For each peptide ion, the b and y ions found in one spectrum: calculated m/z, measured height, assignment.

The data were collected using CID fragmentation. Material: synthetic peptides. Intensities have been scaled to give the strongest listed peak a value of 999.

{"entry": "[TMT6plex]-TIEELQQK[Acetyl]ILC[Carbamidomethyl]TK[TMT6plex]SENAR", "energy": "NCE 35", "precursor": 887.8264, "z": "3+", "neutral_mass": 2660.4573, "masses": [288.640,331.218,360.199,444.302,467.269,489.242,517.793,573.345,576.274,597.809,621.351,654.351,677.893,702.387,710.893,734.435,795.945,814.450,815.471,859.975,864.974,924.004,933.531,943.530,980.546,1034.579,1043.603,1045.067,1071.588,1087.119,1109.589,1151.640,1166.131,1194.610,1208.661,1241.694,1244.180,1307.694,1354.778,1420.778,1467.862,1590.884,1627.893,1718.942,1728.940,1847.001,1960.085], "heights": [10,170,150,180,50,180,80,390,280,250,549,280,80,779,260,100,250,240,679,969,999,270,340,609,839,460,380,390,689,290,659,539,739,579,300,420,729,589,240,270,120,90,30,30,20,20,10], "label": ["y5^2","b1","y3","b2","y6^2","y4","y7^2","b3","y5","y8^2","b8^2","y9^2","b9^2","b4","y10^2","b10^2","y11^2","b11^2","b5","y12^2","b12^2","y13^2","y6","b6","y14^2","y7","b13^2","y15^2","b7","b14^2","y16^2","b15^2","y17^2","y8","b16^2","b8","b17^2","y9","b9","y10","b10","y11","b11","y12","b12","y13","y14"]}

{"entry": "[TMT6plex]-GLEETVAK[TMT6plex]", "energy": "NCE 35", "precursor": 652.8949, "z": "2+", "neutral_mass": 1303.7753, "masses": [287.192,376.276,400.276,447.313,529.318,546.381,647.429,658.361,759.409,776.472,858.477,905.514,929.514,1018.598], "heights": [290,649,380,999,899,430,320,559,539,759,649,539,549,180], "label": ["b1","y1","b2","y2","b3","y3","y4","b4","b5","y5","b6","y6","b7","y7"]}

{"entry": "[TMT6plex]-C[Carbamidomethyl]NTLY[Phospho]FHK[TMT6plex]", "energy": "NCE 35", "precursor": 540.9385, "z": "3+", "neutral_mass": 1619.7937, "masses": [188.642,257.171,330.705,376.276,390.201,452.220,504.244,508.762,513.335,559.286,605.291,616.307,623.270,660.403,718.376,903.433,961.405,1108.474], "heights": [10,410,140,999,40,360,120,539,669,30,210,50,350,310,579,80,200,140], "label": ["y1^2","y2^2","y3^2","y1","b1","y4^2","b2","y5^2","y2","y6^2","b3","y7^2","b7^2","y3","b4","y4","b5","b6"]}

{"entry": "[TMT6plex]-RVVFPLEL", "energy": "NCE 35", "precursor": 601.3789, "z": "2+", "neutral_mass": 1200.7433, "masses": [366.242,386.271,414.768,471.281,485.340,535.832,584.408,618.350,731.477,941.613,1070.656], "heights": [50,30,200,330,20,999,70,30,200,140,40], "label": ["b4^2","b1","b5^2","y4","b2","b7^2","b3","y5","b4","b6","b7"]}

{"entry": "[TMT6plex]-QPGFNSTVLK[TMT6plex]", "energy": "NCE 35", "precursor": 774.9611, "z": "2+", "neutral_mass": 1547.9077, "masses": [358.229,376.276,489.360,512.303,547.824,588.428,596.350,659.371,689.476,860.446,890.551,961.494,1037.619,1060.562,1094.641,1173.646,1191.693], "heights": [450,190,170,30,10,60,270,70,60,10,110,30,20,90,10,160,999], "label": ["b1","y1","y2","b3","y8^2","y3","y9^2","b4","y4","b6","y6","b7","y7","b8","y8","b9","y9"]}

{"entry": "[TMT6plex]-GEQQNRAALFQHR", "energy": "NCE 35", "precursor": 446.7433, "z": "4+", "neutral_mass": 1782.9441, "masses": [156.593,175.119,220.622,287.192,294.156,312.178,350.698,386.217,414.227,416.234,421.735,440.236,456.913,471.751,499.786,507.270,537.285,542.788,556.807,587.305,599.331,620.837,672.865,700.389,736.894], "heights": [10,80,20,10,180,270,50,10,20,70,80,270,20,30,20,160,40,639,90,240,999,40,340,30,120], "label": ["y2^2","y1","y3^2","b1","y4^2","y2","y5^2","y6^2","y10^3","b2","y7^2","y3","y11^3","b6^2","y8^2","b7^2","b12^3","b8^2","y9^2","y4","b9^2","y10^2","b10^2","y5","b11^2"]}

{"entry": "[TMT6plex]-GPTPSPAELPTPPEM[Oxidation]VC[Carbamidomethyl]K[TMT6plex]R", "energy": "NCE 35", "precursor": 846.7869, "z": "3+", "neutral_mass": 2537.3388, "masses": [287.192,346.707,384.244,396.242,469.759,485.292,532.377,582.807,631.333,669.377,681.857,692.407,730.384,766.430,786.926,791.476,935.492,938.511,966.509,979.008,1027.534,1078.058,1079.593,1126.584,1164.607,1182.621,1261.659,1277.694,1362.707,1459.760,1572.844,1600.842], "heights": [40,30,30,10,80,290,20,20,809,380,30,40,669,10,539,30,120,100,999,30,220,20,639,160,70,130,260,440,50,180,10,50], "label": ["b1","y3^2","b2","y4^2","y5^2","b3","y2","y7^2","y8^2","b5","y9^2","y3","y10^2","b6","y11^2","y4","y14^2","y5","b8","y15^2","y16^2","y17^2","b9","y18^2","y7","b18^2","y8","b11","y9","y10","y11","b14"]}

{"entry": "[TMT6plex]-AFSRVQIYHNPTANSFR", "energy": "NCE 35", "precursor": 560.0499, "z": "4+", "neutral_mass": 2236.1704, "masses": [396.704,409.219,444.586,453.725,483.241,514.951,516.314,522.255,523.262,535.308,548.633,572.312,594.299,597.845,610.327,639.337,660.328,666.375,688.360,695.347,723.396,724.357,773.892,792.400,906.443,1194.683], "heights": [230,10,230,40,999,50,40,20,70,10,210,20,180,220,20,20,40,619,30,90,490,130,60,320,10,10], "label": ["y7^2","y3","b9^3","y8^2","y12^3","b11^3","b7^2","y9^2","y4","b3","b12^3","b13^3","y5","b8^2","b14^3","b15^3","y11^2","b9^2","b16^3","y6","b10^2","y12^2","y13^2","y7","y8","b8"]}

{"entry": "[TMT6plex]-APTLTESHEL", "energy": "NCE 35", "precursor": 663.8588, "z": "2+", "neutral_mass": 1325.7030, "masses": [301.207,398.260,465.232,485.235,499.308,533.790,598.311,612.392,614.278,713.440,715.326,842.482,929.457,1026.510,1066.573], "heights": [40,40,10,50,20,240,999,50,10,50,20,210,250,40,20], "label": ["b1","b2","y8^2","y4","b3","b8^2","b9^2","b4","y5","b5","y6","b6","y8","y9","b8"]}

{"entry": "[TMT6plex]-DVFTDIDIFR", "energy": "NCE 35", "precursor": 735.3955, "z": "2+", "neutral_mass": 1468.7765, "masses": [322.187,345.197,435.271,444.266,550.298,563.301,591.334,663.382,692.382,778.409,807.409,879.457,920.493,1026.526,1035.520,1125.594,1148.604,1295.672], "heights": [30,240,719,140,30,30,140,879,80,40,999,80,80,170,859,160,130,60], "label": ["y2","b1","y3","b2","y4","y9^2","b3","y5","b4","y6","b5","y7","b6","y8","b7","y9","b8","b9"]}

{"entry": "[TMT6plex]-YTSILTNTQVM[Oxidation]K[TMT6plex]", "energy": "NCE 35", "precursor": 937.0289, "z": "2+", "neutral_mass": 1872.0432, "masses": [393.234,494.281,581.313,694.397,807.481,908.529,965.529,1022.572,1066.576,1179.661,1251.678,1350.747], "heights": [250,250,500,749,999,500,250,250,500,500,250,500], "label": ["b1","b2","b3","b4","b5","b6","y6","b7","y7","y8","b9","b10"]}

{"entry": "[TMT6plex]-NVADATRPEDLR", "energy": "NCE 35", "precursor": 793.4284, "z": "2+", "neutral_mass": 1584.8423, "masses": [288.203,344.213,403.230,443.282,443.741,479.259,514.319,532.273,592.317,621.826,629.325,649.831,700.383,706.373,785.426,801.430,957.511,1072.538,1143.575,1183.627,1242.644,1298.654,1411.738], "heights": [669,20,70,30,10,20,30,10,10,10,529,80,20,30,190,50,290,10,20,80,10,999,30], "label": ["y2","b1","y3","b2","y7^2","y8^2","b3","y4","b9^2","y11^2","y5","b10^2","b5","b11^2","y6","b6","y8","y9","y10","b9","y11","b10","b11"]}